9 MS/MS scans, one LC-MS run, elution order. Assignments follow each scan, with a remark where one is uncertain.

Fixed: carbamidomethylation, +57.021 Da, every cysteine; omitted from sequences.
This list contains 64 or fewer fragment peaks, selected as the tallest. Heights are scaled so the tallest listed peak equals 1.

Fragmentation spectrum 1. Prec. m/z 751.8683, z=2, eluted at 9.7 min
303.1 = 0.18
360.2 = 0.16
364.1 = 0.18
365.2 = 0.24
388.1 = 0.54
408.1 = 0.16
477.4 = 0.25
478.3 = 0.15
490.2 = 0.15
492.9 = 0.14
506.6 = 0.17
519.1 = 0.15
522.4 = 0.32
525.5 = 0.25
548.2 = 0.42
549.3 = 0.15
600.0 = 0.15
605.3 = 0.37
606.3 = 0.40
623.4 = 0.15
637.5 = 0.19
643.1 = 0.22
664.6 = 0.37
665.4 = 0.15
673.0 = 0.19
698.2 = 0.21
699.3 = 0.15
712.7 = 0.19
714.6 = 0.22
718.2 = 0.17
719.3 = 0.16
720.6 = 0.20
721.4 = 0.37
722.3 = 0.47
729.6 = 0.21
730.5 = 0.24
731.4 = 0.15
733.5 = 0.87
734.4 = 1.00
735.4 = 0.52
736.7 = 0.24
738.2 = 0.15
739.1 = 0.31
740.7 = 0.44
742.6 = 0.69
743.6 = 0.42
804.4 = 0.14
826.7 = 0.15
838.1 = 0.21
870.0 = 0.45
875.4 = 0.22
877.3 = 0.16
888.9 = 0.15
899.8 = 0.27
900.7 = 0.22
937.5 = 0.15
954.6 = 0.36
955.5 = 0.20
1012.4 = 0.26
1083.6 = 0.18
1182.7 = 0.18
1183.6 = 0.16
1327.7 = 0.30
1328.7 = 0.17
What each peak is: {"y3 +WER": 490.2, "y5 +AH": 698.2, "y6 +Q": 826.7, "y7 +Q": 954.6, "y8 +E": 1083.6, "y9 +V": 1182.7, "b4": 548.2, "b6 +QQ": 804.4, "b7 +A": 875.4, "b8 +H": 1012.4, "b9++ +W": 600.0, "b10 +E": 1327.7, "b10++": 664.6, "y7-NH3": 937.5, "b2-NH3": 303.1, "parent-H2O++": 742.6, "b4 iso1": 549.3, "y7 iso1": 955.5, "y9 iso1": 1183.6, "b10 iso1": 1328.7}
Assignment: YRVEQQAHWER via the M+1 peak, firm
Bond coverage: 9 of 10
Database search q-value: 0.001
Organism: Trypanosoma brucei
Order not fixed by the main ion series: Y1-R2

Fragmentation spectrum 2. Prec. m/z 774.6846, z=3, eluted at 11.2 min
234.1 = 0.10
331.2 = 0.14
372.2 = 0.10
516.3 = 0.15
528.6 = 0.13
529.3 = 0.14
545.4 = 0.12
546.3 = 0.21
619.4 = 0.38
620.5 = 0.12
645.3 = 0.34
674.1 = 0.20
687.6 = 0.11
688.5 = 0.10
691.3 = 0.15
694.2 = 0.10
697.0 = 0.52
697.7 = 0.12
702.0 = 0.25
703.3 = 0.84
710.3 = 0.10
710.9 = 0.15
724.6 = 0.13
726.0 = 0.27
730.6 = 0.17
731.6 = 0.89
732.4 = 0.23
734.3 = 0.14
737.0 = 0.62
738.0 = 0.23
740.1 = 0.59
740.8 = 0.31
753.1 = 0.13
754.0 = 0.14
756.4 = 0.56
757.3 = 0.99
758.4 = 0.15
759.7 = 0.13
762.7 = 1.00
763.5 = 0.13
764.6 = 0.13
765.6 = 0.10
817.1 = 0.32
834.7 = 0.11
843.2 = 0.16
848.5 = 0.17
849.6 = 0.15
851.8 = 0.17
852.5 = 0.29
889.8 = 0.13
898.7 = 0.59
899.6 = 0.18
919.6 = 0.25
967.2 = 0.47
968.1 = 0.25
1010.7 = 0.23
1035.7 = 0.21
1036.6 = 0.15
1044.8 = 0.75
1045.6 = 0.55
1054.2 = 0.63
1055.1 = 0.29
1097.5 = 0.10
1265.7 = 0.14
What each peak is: {"y2 +SK": 234.1, "y5 +NRD": 619.4, "y6 +D": 734.3, "y7 +N": 848.5, "y8 +A": 919.6, "y13++": 737.0, "y14++ +C": 817.1, "y15++ +Y": 898.7, "y16++ +H": 967.2, "y16+++": 645.3, "y17++ +S": 1010.7, "y17+++": 674.1, "y18++ +S": 1054.2, "y18+++": 703.3, "b11": 1265.7, "b12++ +H": 702.0, "b15++ +AND": 851.8, "b18++ +NRD": 1044.8, "b19+++ +S": 726.0, "y3-H2O": 331.2, "y5 iso1": 620.5}
Assignment: LTSSHYCTLMAHANDNRDSK via the M+1 peak, firm
Bond coverage: 13 of 19
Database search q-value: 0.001
Organism: Trypanosoma brucei
Order not fixed by the main ion series: L1-T2, T8-A11, N16-D18

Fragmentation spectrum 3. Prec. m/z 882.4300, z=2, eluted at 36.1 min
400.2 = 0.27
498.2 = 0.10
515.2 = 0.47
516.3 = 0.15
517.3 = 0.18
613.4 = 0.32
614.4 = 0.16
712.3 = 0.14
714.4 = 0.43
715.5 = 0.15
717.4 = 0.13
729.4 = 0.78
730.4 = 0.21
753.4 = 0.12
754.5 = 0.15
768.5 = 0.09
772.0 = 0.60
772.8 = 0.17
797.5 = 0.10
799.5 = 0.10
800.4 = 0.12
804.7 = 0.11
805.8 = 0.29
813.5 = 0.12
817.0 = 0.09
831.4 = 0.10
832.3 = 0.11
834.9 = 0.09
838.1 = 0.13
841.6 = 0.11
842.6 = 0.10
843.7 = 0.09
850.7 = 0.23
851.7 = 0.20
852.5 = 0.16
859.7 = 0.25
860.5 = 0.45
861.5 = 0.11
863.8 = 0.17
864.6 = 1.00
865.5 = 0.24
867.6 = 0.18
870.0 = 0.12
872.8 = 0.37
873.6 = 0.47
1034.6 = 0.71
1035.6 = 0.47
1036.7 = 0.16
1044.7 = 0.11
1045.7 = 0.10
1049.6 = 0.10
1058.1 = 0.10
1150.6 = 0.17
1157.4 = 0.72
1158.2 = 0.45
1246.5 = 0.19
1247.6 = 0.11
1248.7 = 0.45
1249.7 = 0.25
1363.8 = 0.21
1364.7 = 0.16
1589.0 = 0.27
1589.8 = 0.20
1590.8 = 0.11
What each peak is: {"y4": 517.3, "y6 +AE": 717.4, "y8 +MW": 1034.6, "y10 +VD": 1248.7, "y11 +D": 1363.8, "b3 +RQD": 400.2, "b4 +D": 515.2, "b6 +VD": 729.4, "b7 +M": 860.5, "b10 +WAE": 1246.5, "b4-NH3": 498.2, "b6-NH3": 712.3, "parent-H2O++": 872.8, "b4 iso1": 516.3, "b6 iso1": 730.4, "b7 iso1": 861.5, "y8 iso1": 1035.6, "b10 iso1": 1247.6, "y10 iso1": 1249.7, "y11 iso1": 1364.7}
Assignment: RQDDVDMWAELTKR via the M+1 peak, firm
Bond coverage: 6 of 13
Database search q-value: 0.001
Organism: Trypanosoma brucei
Order not fixed by the main ion series: R1-D3, V5-D6, A9-E10, L11-R14

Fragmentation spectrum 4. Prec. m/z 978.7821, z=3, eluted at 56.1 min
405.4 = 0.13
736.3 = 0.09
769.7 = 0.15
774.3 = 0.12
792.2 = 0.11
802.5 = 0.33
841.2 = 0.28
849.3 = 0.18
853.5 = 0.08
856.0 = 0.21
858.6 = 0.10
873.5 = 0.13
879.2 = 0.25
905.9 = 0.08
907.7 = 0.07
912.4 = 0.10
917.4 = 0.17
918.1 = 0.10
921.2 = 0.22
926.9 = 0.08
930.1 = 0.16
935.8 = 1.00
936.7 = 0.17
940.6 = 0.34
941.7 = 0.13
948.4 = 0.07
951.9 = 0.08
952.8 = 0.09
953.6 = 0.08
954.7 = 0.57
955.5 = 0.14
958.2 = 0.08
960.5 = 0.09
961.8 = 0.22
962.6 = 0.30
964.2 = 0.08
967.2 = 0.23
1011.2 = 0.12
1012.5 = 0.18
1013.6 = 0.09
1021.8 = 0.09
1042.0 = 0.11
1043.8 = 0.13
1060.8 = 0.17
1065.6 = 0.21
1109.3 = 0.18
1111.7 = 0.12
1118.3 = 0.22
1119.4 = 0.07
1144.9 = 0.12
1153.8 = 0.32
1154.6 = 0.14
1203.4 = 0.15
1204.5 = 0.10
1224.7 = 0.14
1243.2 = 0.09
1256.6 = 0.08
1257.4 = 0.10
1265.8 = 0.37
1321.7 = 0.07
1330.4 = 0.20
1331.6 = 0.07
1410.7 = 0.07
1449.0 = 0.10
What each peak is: {"y3 +ETR": 405.4, "y6 +SED": 736.3, "y7 +L": 849.3, "y8 +Y": 1012.5, "y9 +V": 1111.7, "y10 +L": 1224.7, "y13++ +HGQ": 774.3, "y16++ +PPE": 935.8, "y18++ +VL": 1042.0, "y19++ +D[+37.9469]": 1118.3, "y20++ +A": 1153.8, "y21++ +V": 1203.4, "y21+++": 802.5, "b8": 853.5, "b10 +VL": 1065.6, "b15++": 792.2, "b16++ +Q": 856.0, "b17++ +L": 912.4, "b19++ +VY": 1043.8, "b23++": 1265.8, "b24++ +E": 1330.4, "b23-H2O++": 1256.6, "y8 iso1": 1013.6}
Assignment: LADDDVADVLPPEHGQLVYLSEDETR plus a calcium ion in place of two protons (+37.947 Da), site not determined, good
Organism: Trypanosoma brucei

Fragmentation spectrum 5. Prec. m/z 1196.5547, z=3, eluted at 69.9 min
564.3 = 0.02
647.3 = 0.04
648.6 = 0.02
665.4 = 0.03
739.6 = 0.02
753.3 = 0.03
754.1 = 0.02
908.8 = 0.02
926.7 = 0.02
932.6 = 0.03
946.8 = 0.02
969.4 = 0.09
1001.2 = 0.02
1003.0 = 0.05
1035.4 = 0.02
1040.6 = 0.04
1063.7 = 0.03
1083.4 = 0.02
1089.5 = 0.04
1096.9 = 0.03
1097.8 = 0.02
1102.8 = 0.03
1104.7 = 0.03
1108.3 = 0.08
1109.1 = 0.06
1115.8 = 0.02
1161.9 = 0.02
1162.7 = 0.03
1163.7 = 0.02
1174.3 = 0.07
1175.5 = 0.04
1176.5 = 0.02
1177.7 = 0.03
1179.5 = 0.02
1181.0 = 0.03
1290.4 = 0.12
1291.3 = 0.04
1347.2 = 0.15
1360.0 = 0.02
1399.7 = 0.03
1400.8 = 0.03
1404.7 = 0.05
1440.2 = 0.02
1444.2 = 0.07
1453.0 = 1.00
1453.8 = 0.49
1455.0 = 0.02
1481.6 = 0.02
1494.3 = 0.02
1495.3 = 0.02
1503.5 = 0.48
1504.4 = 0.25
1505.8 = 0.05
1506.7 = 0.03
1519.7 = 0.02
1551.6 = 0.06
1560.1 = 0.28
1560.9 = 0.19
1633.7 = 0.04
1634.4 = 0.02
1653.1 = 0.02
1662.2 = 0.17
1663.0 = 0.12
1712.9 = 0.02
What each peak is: {"y9": 1063.7, "y13": 1505.8, "y13++": 753.3, "y16++ +SRD": 932.6, "y19++ +TEV": 1096.9, "y22++ +WAE": 1290.4, "y25++ +PDL": 1453.0, "y26++ +T": 1503.5, "y27++ +L": 1560.1, "y29++ +GF": 1662.2, "y29+++": 1108.3, "b5-H2O": 564.3, "b6-H2O": 665.4, "y13 iso1": 1506.7}
Assignment: TYGFLTPDLWAETEVSRDPTDEHSEFLSMGR via the M+1 peak, good
Bond coverage: 9 of 30
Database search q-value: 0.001
Organism: Trypanosoma brucei
Order not fixed by the main ion series: T1-Y2, G3-F4, P7-L9, W10-E12, T13-V15, S16-D18, P19-E22, H23-R31

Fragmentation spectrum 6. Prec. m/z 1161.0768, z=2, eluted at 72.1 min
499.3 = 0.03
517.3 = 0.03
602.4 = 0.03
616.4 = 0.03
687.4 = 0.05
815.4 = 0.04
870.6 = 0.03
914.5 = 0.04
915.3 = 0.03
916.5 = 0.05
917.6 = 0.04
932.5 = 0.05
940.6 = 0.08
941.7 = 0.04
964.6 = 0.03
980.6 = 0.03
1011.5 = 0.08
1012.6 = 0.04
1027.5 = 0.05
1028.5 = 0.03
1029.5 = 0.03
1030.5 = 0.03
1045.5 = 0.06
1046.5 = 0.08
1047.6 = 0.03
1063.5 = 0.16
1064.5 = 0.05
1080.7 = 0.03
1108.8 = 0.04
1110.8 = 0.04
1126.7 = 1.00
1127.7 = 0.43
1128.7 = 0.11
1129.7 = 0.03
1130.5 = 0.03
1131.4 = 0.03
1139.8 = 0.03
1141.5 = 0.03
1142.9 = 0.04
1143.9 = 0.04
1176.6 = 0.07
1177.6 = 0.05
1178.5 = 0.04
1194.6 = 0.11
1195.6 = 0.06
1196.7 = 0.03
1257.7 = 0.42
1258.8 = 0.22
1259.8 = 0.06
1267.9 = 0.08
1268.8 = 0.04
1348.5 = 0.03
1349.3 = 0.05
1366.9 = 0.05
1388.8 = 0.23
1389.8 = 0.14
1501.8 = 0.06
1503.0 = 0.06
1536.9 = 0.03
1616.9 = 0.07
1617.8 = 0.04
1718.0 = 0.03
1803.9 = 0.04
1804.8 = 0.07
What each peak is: {"y4": 517.3, "y5 +V": 616.4, "y7 +QA": 815.4, "y8 +T": 916.5, "y9 +L": 1029.5, "y10 +P": 1126.7, "y11 +M": 1257.7, "y12 +M": 1388.8, "y13 +L": 1501.8, "y14 +D": 1616.9, "y15 +T": 1718.0, "b10": 932.5, "b11 +M": 1063.5, "b12 +M": 1194.6, "b18": 1803.9, "b10-H2O": 914.5, "b11-H2O": 1045.5, "b11-NH3": 1046.5, "b12-H2O": 1176.6, "b11-NH3 iso1": 1047.6, "b11 iso1": 1064.5, "y10 iso1": 1127.7, "b12 iso1": 1195.6, "y11 iso1": 1258.8, "y12 iso1": 1389.8, "y13 iso1": 1503.0, "y14 iso1": 1617.8}
Assignment: GNVSASSTDLMMPLTQAVQELK via the M+1 peak, firm
Bond coverage: 11 of 21
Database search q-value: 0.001
Order not fixed by the main ion series: G1-S7, Q16-A17, Q19-K22

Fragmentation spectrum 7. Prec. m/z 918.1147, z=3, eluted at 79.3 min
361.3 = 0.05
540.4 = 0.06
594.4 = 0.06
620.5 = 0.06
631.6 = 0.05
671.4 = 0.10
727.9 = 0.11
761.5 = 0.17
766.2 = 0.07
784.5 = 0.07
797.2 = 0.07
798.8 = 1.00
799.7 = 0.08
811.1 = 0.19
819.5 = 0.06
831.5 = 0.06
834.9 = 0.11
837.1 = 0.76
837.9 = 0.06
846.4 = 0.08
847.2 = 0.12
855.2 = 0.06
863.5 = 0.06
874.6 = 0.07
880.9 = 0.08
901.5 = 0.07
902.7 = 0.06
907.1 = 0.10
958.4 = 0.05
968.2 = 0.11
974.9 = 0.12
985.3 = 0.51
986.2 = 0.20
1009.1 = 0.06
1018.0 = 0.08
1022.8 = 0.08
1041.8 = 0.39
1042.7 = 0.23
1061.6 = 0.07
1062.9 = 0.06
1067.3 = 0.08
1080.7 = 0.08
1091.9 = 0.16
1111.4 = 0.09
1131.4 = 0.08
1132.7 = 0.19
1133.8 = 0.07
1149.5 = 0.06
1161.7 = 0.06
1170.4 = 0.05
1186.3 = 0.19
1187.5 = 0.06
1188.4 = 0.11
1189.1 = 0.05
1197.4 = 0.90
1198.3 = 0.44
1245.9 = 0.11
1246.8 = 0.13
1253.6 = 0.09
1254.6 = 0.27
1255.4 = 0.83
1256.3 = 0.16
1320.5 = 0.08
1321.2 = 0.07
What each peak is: {"y3 +LTK": 361.3, "y5 +QM": 620.5, "y9": 1061.6, "y10 +A": 1132.7, "y17++": 985.3, "y18++ +I": 1041.8, "y19+++ +V": 727.9, "y21++ +PD": 1197.4, "y21+++": 798.8, "y22++ +D": 1254.6, "y22+++": 837.1, "y23++ +M": 1320.5, "b6": 671.4, "b7 +I": 784.5, "b13++": 761.5, "b14++ +V": 811.1, "b15++ +A": 846.4, "b17++ +QD": 968.2, "b19++ +VV": 1067.3, "b22++ +QML": 1253.6, "y10 iso1": 1133.8}
Assignment: IMDPDVISVDHYNVAQDVVQMLTK + a sodium ion in place of a proton (+21.982 Da) (site open), good
Organism: Trypanosoma brucei

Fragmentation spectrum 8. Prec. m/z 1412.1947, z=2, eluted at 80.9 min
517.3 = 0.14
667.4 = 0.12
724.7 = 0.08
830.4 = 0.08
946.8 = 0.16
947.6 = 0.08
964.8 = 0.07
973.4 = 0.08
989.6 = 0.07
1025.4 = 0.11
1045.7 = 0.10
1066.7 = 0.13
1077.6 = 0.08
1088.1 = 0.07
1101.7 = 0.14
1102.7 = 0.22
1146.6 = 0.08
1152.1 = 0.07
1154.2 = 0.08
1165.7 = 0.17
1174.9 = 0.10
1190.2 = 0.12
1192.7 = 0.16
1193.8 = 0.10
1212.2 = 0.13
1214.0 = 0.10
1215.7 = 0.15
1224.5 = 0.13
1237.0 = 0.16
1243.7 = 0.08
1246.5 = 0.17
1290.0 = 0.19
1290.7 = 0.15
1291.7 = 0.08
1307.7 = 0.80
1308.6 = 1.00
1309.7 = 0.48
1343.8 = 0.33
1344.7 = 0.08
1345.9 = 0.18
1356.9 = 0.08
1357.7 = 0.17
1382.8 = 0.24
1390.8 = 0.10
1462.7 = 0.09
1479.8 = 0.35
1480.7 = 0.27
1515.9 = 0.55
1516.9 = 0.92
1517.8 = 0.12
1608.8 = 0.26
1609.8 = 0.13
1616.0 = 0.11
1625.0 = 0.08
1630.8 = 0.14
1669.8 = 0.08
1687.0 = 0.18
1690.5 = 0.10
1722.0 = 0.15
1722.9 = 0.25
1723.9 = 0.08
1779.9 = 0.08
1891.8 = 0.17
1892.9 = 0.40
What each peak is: {"y4": 517.3, "y10": 1101.7, "y12 +EI": 1343.8, "y14 +GD": 1515.9, "y15 +D": 1630.8, "b11": 1308.6, "b15": 1722.9, "b16 +G": 1779.9, "b17 +L": 1892.9, "b21++": 1154.2, "b9-NH3": 1077.6, "b11-H2O": 1290.7, "b13-H2O": 1462.7, "a10": 1165.7, "b11 iso1": 1309.7, "y12 iso1": 1344.7, "b15 iso1": 1723.9}
Assignment: RPVTN[+0.9840]AFCFVDGDEIGLEAVDAIWK, fair; or RPVTNAFCFVDGDEIGLEAVDAIWK via the M+1 peak, speculative
Either deamidation, or the instrument picked a heavier isotope.
Organism: Trypanosoma brucei

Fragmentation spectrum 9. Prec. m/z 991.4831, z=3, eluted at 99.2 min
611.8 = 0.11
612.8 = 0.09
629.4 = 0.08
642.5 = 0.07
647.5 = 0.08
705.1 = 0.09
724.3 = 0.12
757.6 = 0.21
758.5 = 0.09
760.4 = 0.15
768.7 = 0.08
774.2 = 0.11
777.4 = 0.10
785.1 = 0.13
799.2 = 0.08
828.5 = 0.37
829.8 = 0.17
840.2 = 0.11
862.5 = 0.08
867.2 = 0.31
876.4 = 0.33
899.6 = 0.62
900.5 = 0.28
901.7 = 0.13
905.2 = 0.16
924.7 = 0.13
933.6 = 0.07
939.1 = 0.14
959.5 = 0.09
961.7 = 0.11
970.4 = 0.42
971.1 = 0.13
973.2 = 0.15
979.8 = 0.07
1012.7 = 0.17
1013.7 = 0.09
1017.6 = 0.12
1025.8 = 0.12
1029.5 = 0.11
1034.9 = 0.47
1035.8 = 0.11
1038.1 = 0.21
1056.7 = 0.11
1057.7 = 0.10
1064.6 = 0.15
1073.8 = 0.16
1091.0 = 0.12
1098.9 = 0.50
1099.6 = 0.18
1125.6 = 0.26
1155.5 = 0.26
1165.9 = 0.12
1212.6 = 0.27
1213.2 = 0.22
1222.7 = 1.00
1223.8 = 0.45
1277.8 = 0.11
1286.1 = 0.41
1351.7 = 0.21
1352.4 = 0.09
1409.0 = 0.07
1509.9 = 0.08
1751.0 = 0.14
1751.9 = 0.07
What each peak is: {"y6": 642.5, "y7 +D": 757.6, "y8 +A": 828.5, "y9 +A": 899.6, "y10 +I": 1012.7, "y11 +L": 1125.6, "y12 +P": 1222.7, "y13 +W": 1409.0, "y13++": 705.1, "y14 +T": 1509.9, "y18++": 1034.9, "y19++ +Q": 1098.9, "y20++ +L": 1155.5, "y21++ +N": 1212.6, "y22++ +F": 1286.1, "b7": 777.4, "b9 +QE[+21.9819]": 1056.7, "b14": 1751.0, "b14++": 876.4, "b15++ +P": 924.7, "y18-H2O++": 1025.8, "b6-NH3": 647.5, "b13-H2O++": 774.2, "b14-H2O++": 867.2, "b19-H2O++": 1099.6, "y7 iso1": 758.5, "y9 iso1": 900.5, "y10 iso1": 1013.7, "y12 iso1": 1223.8, "b14 iso1": 1751.9}
Assignment: SALMFNLQEPYFTWPLIAADGGYAFK, carrying a sodium ion in place of a proton (+21.982 Da) at an undetermined site, good
Organism: Escherichia coli

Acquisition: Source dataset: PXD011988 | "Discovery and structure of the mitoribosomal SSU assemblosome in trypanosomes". The sample under study is from Trypanosoma brucei brucei TREU927. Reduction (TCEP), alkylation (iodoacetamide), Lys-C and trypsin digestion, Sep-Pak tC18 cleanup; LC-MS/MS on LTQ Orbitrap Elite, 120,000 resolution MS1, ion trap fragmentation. Recorded for this sample: strain: TREU927; material: affinity-purified mitoribosomal small subunit assembly intermediate. The digesting enzyme was trypsin. The data come from LTQ Orbitrap Elite. Low-resolution MS/MS; allow 0.5 m/z on fragment masses.